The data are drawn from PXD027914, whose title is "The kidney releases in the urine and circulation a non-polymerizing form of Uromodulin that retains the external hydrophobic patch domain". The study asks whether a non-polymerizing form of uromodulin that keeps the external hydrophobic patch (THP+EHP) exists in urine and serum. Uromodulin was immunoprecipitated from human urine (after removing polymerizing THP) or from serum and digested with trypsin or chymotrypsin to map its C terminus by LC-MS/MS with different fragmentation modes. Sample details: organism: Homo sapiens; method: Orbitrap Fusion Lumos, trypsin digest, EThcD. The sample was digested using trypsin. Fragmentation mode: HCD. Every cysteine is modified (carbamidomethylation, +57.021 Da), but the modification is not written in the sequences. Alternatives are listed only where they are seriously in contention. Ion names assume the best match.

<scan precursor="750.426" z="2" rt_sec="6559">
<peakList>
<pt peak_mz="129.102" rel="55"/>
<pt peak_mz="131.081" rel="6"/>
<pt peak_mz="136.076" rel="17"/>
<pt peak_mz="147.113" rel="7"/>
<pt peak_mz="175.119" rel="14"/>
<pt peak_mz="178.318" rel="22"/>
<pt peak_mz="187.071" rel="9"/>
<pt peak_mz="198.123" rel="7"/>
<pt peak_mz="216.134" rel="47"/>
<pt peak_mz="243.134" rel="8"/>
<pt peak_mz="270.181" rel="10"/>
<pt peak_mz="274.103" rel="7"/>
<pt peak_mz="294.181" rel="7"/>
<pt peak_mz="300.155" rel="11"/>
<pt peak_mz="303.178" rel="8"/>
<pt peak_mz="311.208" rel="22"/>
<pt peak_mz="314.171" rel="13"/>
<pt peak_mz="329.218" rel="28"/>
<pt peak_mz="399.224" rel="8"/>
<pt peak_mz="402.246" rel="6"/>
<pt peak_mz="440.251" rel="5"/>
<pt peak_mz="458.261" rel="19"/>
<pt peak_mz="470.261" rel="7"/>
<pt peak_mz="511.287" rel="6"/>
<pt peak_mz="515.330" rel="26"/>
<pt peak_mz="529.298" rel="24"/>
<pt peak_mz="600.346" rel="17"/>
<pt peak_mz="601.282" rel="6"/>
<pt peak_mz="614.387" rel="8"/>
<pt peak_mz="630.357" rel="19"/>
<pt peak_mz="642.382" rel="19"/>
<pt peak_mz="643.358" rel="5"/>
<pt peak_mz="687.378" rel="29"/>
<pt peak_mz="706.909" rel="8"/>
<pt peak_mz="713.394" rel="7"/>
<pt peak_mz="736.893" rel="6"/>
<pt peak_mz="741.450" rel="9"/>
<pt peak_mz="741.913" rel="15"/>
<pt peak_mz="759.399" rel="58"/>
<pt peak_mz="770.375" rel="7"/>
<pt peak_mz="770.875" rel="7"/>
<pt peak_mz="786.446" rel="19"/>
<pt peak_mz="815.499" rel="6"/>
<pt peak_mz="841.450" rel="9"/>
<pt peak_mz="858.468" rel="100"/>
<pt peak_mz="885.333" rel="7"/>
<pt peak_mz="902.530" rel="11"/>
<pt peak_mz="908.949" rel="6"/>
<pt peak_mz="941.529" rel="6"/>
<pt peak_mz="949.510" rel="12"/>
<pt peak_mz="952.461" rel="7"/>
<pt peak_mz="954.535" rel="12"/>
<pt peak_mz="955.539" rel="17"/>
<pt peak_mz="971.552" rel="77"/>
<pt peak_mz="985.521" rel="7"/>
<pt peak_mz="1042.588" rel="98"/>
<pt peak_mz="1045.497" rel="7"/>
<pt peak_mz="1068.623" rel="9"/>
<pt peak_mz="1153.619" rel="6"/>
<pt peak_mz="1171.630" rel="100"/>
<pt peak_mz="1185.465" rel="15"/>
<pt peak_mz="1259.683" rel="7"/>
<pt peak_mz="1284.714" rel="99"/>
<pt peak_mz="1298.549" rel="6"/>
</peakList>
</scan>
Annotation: {"858.468": "y7", "1171.630": "y10", "1284.714": "y11", "1042.588": "y9", "971.552": "y8", "759.399": "y6", "216.134": "b2", "329.218": "b3", "515.330": "y4", "529.298": "b5", "311.208": "b3-H2O", "630.357": "y5", "458.261": "b4", "642.382": "b6", "741.913": "precursor-NH3^2+", "175.119": "y1", "314.171": "int LEA", "741.450": "b7", "243.134": "int LE", "614.387": "a6", "303.178": "y2", "706.909": "y12^2+", "198.123": "b2-H2O", "985.521": "b9", "1153.619": "y10-H2O", "402.246": "y3", "511.287": "b5-H2O", "440.251": "b4-H2O"}
Proposed peptide: SKLEALVEDLVQR
P(correct): 99%
Modified residues: none; Molecular formula: C65H114N18O22; Monoisotopic mass: 1498.8355 Da; Matched intensity: 68%